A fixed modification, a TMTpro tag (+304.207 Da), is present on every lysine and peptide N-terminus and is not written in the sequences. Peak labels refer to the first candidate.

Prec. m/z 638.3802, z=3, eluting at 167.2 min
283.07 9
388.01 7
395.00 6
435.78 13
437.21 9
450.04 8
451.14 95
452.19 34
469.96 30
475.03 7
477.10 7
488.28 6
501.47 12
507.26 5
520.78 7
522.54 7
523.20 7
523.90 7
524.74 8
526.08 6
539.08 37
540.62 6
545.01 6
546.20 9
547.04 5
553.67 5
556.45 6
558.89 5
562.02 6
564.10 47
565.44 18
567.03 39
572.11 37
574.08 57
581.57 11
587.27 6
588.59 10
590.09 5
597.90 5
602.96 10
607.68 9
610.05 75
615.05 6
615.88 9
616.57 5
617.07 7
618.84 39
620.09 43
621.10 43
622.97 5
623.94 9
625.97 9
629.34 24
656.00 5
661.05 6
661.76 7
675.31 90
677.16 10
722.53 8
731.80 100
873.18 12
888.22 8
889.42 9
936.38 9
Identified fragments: 451.14 is y1; 564.10 is y2; 677.16 is y3; 469.96 is y5++; 520.78 is y6++; 873.18 is b5; 437.21 is b5++; 545.01 is b7++; 618.84 is b8++; 675.31 is b9++; 731.80 is b10++; 546.20 is y2-H2O; 452.19 is y1 iso1
Best candidate: QVDIITDM(+15.99)LIK
Probability: 95%
Elemental formula: C73[13C]14H151N15[15N]4O25S; Calculated monoisotopic mass: 1912.1200 Da; Intensity explained: 42%; Cleavages seen: 6 of 10; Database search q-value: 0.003; Measured neutral mass: 1912.119 Da

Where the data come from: Derived from Bacillus phage SPO1. Sample conditions: material: phage-infected cell lysate; extract: soluble protein after heat treatment (PISA); multiplexed conditions: buffer control, 3′3′-cGAMP 200 µM, 3′3′-cGG 200 µM; heat gradient 48–58 °C. Proteolysis: trypsin. The instrument in this experiment was Orbitrap Eclipse; ions were fragmented by CID. Expect fragment mass errors of up to 0.5 m/z.